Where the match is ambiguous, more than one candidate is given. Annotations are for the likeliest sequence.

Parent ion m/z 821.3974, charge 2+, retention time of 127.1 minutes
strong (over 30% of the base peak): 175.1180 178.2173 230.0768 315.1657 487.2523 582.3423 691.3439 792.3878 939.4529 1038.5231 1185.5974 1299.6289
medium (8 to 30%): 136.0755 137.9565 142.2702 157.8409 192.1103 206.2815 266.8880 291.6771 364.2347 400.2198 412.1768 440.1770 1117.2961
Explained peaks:
y4	400.2198
y5	487.2523
y7	691.3439
y8	792.3878
y9	939.4529
y10	1038.5231
y11	1185.5974
y12	1299.6289
b3	230.0768
b5-NH3	440.1770
Proposed peptide: GGDINFVFTGFSVN[-17.0265]GK (0.70)

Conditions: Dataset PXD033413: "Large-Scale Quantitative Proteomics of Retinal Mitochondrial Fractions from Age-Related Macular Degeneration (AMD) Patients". The sample originates from Homo sapiens. Conditions of this sample: material: retinal pigment epithelium, organelle-enriched fraction; clinical group: no AMD (Minnesota Grading System stage 1). The digest was prepared with trypsin. The experiment used Orbitrap Fusion Lumos as its mass spectrometer.